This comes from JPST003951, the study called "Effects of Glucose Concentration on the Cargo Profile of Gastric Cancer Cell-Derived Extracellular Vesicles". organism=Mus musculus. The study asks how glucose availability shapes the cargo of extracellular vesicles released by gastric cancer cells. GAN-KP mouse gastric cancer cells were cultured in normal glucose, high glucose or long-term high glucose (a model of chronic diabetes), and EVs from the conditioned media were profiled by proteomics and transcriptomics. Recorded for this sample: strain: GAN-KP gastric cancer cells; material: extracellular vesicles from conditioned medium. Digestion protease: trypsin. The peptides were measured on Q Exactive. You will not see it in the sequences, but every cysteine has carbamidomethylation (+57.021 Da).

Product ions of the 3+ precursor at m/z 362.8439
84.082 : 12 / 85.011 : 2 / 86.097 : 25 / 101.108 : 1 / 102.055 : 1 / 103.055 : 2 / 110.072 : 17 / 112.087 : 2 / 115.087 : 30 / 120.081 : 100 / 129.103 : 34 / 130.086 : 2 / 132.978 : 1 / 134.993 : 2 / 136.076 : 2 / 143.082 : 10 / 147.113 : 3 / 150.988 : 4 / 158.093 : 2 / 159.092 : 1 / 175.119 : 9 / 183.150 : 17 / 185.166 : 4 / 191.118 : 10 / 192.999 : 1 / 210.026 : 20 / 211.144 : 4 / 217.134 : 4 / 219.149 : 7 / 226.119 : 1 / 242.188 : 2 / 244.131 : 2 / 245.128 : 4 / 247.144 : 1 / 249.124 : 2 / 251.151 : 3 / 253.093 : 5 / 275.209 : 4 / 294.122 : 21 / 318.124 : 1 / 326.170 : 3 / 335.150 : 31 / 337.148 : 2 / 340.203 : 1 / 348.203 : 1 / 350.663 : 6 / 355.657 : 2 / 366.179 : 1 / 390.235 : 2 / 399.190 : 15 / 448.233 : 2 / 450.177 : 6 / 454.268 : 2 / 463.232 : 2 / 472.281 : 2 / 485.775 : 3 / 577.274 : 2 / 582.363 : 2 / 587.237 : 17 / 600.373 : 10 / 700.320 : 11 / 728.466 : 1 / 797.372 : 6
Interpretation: AAFPLHDCR, 0.99
Modifications: only the fixed ones; Formula: C47H71N15O13S; Precursor error: +2.0 ppm; Intensity explained: 70%; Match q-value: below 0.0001; Protein match: Anoctamin-6 (Ano6, Q6P9J9); Order not shown by the fragments: none
Peak annotations: 86.097 immonium L/I, 110.072 immonium H, 112.087 immonium R-NH3, 115.087 a2, 120.081 immonium F, 143.082 b2, 158.093 y1-NH3, 175.119 y1, 183.150 internal PL-CO, 211.144 internal PL, 217.134 internal FP-CO, 245.128 internal FP, 251.151 internal LH, 253.093 internal HD, 294.122 y4++, 318.124 y2-NH3, 335.150 y2, 348.203 internal PLH, 350.663 y5++, 366.179 internal LHD, 399.190 y6++, 450.177 y3, 463.232 internal PLHD, 587.237 y4, 700.320 y5, 797.372 y6